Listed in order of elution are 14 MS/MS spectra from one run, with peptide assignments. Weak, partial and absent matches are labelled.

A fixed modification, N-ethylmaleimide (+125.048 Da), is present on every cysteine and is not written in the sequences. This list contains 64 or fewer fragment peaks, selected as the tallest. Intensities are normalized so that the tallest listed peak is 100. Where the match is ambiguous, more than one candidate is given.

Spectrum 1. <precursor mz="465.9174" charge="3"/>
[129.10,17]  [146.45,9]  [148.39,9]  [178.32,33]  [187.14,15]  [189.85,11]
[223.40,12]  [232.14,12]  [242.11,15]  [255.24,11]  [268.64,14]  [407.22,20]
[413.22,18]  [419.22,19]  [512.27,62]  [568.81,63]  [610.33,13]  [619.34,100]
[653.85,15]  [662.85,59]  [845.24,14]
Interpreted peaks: -
Sequence: no confident match

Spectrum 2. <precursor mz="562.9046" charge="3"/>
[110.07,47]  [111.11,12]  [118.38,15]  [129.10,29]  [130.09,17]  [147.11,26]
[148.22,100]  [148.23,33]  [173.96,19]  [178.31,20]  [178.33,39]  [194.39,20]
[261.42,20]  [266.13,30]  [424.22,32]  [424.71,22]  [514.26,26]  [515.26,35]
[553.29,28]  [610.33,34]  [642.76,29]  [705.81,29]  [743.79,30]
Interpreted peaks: -
Sequence: no confident match

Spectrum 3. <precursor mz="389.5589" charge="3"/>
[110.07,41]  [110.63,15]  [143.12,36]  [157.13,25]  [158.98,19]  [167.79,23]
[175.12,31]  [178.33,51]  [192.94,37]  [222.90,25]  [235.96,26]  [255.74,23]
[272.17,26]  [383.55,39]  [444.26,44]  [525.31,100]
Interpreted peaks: 175.12 (y1); 272.17 (y2); 444.26 (y4); 525.31 (b5); 157.13 (a2); 383.55 (precursor-H2O+++)
Sequence: AIRPSPTATPR
Chance of being right: 0.85
Modifications: none
Theoretical neutral mass: 1165.6568 Da
Mass error: -1.6 ppm
Residues whose order the peaks leave open: A1-S5, P6-T7, A8-T9

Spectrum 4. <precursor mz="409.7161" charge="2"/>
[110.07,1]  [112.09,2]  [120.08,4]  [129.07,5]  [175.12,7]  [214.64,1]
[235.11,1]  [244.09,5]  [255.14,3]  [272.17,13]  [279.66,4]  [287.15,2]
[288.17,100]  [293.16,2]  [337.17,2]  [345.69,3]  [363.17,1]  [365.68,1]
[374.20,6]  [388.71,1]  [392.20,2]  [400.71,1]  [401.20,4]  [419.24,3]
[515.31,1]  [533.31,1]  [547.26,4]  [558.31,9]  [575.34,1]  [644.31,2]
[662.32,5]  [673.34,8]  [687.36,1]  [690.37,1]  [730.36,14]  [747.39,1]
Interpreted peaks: -
Sequence: not identified

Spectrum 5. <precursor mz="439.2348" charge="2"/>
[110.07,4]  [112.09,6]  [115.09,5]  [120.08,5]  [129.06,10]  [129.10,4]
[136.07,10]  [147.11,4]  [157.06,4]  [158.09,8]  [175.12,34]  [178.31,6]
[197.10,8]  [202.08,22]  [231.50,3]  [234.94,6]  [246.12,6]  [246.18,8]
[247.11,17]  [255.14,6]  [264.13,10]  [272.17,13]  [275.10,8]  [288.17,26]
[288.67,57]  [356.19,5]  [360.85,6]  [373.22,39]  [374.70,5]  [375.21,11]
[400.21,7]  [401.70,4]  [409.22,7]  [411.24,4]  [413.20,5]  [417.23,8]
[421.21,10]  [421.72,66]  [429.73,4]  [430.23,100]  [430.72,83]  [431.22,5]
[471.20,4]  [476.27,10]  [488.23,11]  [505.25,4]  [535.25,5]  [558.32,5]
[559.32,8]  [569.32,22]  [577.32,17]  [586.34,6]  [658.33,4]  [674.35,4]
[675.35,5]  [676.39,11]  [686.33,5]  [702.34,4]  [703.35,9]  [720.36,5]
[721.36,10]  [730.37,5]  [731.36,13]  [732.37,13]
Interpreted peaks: -
Sequence: unidentified

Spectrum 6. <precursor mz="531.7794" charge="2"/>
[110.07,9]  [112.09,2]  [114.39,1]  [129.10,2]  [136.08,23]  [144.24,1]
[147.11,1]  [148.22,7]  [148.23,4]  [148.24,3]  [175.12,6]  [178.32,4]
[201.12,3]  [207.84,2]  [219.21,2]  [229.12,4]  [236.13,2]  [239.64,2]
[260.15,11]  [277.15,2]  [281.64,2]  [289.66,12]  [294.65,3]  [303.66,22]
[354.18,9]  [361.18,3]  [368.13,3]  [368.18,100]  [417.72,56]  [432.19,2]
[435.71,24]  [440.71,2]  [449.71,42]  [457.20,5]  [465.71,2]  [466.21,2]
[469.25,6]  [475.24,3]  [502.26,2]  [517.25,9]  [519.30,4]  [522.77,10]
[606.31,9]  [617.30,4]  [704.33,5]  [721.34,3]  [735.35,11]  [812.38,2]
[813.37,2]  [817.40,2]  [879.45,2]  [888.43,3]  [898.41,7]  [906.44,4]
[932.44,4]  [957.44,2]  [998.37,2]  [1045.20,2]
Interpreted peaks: -
Sequence: unassigned

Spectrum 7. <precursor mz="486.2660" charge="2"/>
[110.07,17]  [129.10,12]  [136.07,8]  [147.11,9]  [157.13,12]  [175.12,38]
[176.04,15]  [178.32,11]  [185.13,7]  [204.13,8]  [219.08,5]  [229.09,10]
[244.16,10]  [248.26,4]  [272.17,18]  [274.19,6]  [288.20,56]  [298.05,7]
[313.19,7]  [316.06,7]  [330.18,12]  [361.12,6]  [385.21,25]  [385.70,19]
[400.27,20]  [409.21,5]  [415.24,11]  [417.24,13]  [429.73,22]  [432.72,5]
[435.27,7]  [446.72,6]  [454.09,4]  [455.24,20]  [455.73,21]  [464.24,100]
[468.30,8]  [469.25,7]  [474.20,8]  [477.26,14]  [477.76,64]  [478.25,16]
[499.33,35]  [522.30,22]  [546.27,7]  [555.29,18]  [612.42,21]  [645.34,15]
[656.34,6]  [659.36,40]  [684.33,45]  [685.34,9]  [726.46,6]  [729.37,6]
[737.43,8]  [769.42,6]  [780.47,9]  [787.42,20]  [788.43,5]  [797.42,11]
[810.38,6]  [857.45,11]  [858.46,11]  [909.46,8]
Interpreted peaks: -
Sequence: not identified

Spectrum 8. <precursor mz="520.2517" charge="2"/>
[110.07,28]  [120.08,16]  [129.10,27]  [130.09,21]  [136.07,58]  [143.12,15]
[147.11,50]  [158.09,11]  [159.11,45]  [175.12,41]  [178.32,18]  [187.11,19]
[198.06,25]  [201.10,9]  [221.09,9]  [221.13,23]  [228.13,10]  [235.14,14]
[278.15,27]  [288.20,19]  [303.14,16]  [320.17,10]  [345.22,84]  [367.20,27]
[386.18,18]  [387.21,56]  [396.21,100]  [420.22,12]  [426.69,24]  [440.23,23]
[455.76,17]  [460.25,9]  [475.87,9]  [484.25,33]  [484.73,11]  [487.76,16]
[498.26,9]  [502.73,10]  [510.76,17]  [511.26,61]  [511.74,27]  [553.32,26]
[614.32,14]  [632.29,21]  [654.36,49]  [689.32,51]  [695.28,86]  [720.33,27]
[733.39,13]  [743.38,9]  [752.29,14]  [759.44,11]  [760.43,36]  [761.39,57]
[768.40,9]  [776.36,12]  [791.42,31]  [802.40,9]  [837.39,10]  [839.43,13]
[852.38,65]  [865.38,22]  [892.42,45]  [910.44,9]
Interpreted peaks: 175.12 (y1); 288.20 (y2); 345.22 (y3); 460.25 (y4); 720.33 (y6); 320.17 (b2); 695.28 (b5); 752.29 (b6); 865.38 (b7); 158.09 (y1-NH3); 303.14 (b2-NH3); 837.39 (a7); 511.74 (precursor-NH3++); 136.07 (Imm-Y)
Sequence: YRMEDGLR
Chance of being right: 0.80

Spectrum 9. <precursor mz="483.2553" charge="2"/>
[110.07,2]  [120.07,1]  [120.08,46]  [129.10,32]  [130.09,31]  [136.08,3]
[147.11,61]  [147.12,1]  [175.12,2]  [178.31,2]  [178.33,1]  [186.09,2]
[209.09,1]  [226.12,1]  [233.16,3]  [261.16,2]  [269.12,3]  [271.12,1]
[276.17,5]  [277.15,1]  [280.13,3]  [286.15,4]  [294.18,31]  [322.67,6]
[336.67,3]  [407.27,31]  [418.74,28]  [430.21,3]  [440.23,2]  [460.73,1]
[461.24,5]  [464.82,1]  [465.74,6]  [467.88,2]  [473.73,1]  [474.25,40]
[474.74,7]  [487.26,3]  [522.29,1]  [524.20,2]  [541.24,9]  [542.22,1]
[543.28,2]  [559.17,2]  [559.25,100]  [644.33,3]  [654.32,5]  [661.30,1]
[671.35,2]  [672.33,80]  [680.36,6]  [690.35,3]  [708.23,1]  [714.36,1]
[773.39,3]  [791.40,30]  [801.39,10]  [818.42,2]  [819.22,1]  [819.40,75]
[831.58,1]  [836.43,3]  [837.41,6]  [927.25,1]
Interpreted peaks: 147.11 (y1); 294.18 (y2); 407.27 (y3); 522.29 (y4); 680.36 (y6); 418.74 (y7++); 286.15 (b2); 559.25 (b5); 280.13 (b5++); 672.33 (b6); 336.67 (b6++); 819.40 (b7); 129.10 (y1-H2O); 130.09 (y1-NH3); 276.17 (y2-H2O); 277.15 (y2-NH3); 269.12 (b2-NH3); 541.24 (b5-H2O); 542.22 (b5-NH3); 271.12 (b5-H2O++); 654.32 (b6-H2O); 801.39 (b7-H2O); 644.33 (a6); 791.40 (a7); 474.25 (precursor-H2O++); 474.74 (precursor-NH3++); 233.16 (int(LF-CO)); 261.16 (int(LF)); 430.21 (int(RGTD)); 120.08 (Imm-F)
Sequence: ERGTDLFK
Chance of being right: 0.95
Modifications: none
Theoretical neutral mass: 964.4978 Da
Mass error: -1.8 ppm
Residues whose order the peaks leave open: G3-T4

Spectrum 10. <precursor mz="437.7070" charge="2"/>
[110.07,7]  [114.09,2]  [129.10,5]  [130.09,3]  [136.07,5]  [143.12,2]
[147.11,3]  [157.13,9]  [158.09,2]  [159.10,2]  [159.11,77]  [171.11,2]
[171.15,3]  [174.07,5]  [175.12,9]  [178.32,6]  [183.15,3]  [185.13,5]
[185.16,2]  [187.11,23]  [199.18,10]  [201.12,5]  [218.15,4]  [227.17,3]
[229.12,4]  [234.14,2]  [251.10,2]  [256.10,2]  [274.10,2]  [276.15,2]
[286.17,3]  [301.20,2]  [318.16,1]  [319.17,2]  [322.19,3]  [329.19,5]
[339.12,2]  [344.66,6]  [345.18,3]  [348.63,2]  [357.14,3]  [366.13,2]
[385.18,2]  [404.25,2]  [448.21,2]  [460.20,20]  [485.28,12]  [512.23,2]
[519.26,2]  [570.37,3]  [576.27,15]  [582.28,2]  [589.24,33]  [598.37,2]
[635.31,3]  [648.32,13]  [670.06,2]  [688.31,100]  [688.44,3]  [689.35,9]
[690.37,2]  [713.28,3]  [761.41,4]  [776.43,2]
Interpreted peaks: -
Sequence: no peptide assigned

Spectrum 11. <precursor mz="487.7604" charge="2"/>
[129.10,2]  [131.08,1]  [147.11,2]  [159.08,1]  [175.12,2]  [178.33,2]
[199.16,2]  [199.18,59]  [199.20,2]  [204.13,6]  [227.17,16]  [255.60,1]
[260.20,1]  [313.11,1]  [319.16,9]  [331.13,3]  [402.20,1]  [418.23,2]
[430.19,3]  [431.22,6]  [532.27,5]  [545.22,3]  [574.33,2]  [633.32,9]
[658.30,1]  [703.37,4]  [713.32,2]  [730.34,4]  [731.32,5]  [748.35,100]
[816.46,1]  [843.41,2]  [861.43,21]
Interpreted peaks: 147.11 (y1); 204.13 (y2); 319.16 (y3); 748.35 (y8); 861.43 (y9); 431.22 (y9++); 227.17 (b2); 129.10 (y1-H2O); 730.34 (y8-H2O); 731.32 (y8-NH3); 843.41 (y9-H2O); 199.18 (a2); 131.08 (int(AS-CO)); 159.08 (int(AS)); 331.13 (int(ASDG))
Sequence: LIEAAASDGK
Chance of being right: 0.85
Modifications: none
Theoretical neutral mass: 973.5080 Da
Mass error: -1.8 ppm
Residues whose order the peaks leave open: E3-S7

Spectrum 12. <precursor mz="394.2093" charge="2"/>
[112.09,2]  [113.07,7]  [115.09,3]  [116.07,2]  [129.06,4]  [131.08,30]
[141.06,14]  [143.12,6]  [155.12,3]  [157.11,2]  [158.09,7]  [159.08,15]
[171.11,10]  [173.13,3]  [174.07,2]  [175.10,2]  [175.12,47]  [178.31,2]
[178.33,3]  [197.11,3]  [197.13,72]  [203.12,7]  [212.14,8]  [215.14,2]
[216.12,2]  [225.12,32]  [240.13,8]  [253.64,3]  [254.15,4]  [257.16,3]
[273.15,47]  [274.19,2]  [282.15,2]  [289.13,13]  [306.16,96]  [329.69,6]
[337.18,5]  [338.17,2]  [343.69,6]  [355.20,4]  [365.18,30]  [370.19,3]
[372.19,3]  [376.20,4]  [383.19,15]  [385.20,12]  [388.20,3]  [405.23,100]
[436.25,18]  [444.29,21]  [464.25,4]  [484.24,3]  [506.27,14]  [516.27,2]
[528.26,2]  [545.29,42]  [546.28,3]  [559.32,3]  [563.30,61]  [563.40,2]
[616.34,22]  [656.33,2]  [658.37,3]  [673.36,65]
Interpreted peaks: -
Sequence: unknown

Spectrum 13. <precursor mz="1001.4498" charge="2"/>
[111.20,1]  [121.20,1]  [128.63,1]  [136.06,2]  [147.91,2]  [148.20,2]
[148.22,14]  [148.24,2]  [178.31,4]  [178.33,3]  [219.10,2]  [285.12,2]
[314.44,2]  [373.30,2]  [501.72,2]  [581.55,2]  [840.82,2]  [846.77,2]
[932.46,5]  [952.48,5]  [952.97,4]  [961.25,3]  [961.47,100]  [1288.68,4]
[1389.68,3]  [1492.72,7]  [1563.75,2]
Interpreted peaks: -
Sequence: none found

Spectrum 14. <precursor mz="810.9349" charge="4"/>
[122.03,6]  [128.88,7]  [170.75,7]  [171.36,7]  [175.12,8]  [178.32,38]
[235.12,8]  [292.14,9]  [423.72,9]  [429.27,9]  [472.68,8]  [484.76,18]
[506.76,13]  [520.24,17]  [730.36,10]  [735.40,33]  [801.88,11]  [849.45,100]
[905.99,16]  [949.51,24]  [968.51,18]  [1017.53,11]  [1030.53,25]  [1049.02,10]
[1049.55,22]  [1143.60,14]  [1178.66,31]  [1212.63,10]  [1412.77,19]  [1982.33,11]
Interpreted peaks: 175.12 (y1); 968.51 (y9); 484.76 (y9++); 1178.66 (y11); 735.40 (y14++); 849.45 (y16++); 905.99 (y17++); 949.51 (y18++); 1049.55 (y20++); 1030.53 (b10); 1143.60 (b11); 506.76 (b10-H2O++); 1212.63 (b12-H2O); 1412.77 (b14-H2O); 235.12 (int(HP)); 292.14 (int(PGH)); 520.24 (int(PMPGH))
Sequence: RIYPGVDATGISLSIPMPGHPIPPTAQDAIR
Chance of being right: 0.90
Modifications: none
Theoretical neutral mass: 3239.7125 Da
Mass error: -0.6 ppm
Protein match: Ubiquitin-like modifier-activating enzyme ATG7 (FGENESH: predicted gene_18.118, A0A0K3CW82)
Organism: Rhodotorula toruloides
Residues whose order the peaks leave open: R1-G10, S12-L13, P16-M17, P18-H20, P21-I22, P23-I30

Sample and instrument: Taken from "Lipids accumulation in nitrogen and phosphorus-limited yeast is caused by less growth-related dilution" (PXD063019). The study covers Yarrowia lipolytica and Rhodotorula toruloides. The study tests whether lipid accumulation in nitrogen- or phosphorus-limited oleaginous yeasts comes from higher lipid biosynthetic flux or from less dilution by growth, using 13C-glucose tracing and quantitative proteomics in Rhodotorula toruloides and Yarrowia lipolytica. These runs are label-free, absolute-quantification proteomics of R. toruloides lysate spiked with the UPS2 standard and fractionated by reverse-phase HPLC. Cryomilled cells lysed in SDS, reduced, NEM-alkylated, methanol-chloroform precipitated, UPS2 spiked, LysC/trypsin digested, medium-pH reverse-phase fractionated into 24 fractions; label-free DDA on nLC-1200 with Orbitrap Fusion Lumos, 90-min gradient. Conditions of this sample: strain: IFO0880; material: cells; method: label-free data-dependent acquisition, Orbitrap Fusion Lumos. Digestion enzyme: trypsin. Fragmentation type: HCD.